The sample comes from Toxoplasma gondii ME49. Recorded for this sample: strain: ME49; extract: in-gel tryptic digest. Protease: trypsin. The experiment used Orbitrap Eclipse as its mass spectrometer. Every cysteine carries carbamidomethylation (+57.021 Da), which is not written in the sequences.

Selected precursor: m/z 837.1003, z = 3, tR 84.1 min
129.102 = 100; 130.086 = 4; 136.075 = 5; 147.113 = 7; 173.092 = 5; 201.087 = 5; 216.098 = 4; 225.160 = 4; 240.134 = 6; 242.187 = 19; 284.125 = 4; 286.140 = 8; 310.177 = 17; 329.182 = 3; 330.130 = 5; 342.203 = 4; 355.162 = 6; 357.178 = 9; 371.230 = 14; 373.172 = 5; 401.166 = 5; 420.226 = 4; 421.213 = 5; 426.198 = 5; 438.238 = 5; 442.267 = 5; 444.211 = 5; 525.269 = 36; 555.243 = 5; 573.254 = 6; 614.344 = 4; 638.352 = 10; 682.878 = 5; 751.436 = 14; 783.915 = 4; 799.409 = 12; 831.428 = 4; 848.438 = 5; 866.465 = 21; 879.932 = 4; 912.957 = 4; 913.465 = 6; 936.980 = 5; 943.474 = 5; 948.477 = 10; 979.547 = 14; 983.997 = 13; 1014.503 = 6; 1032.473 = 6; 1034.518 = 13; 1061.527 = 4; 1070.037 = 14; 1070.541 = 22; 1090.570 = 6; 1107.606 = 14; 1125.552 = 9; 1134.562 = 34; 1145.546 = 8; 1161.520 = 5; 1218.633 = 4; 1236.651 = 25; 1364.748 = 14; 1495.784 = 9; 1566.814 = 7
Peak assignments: y1 at 147.113, y2 at 310.177, y3 at 438.238, y4 at 525.269, y5 at 638.352, y6 at 751.436, y7 at 866.465, y8 at 979.547, y9 at 1107.606, y10 at 1236.651, y11 at 1364.748, y11++ at 682.878, y12 at 1495.784, y13 at 1566.814, y13++ at 783.915, y14++ at 848.438, y15++ at 912.957, y16++ at 948.477, y17++ at 983.997, y18++ at 1034.518, y19++ at 1070.037, y20++ at 1134.562, y21+++ at 799.409, b2 at 242.187, b3 at 371.230, b4 at 442.267, b9 at 943.474, b11 at 1145.546, b16++ at 879.932, y1-H2O at 129.102, y1-NH3 at 130.086, y3-H2O at 420.226, y3-NH3 at 421.213, y9-NH3 at 1090.570, y10-H2O at 1218.633, y19-NH3++ at 1061.527, y20-H2O++ at 1125.552, b2-NH3 at 225.160, precursor-NH3+++ at 831.428, internal AT at 173.092, internal EA at 201.087, internal SQ at 216.098, internal KEA at 329.182, internal AEE at 330.130, internal IDL at 342.203, internal QID at 357.178, internal EATA at 373.172, internal AAEE at 401.166, imm. Y at 136.075, y15++ isotope at 913.465, y19++ isotope at 1070.541
First choice: LKEATAAEEAMKEQIDLISQYK
Chance of being right: 99%
Elemental formula: C109H181N27O38S; Calculated monoisotopic mass: 2508.2782 Da; Precursor error: +0.4 ppm; Cleavages seen: 21 of 21; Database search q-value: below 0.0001; Organism: Toxoplasma gondii; Residues whose order the peaks leave open: none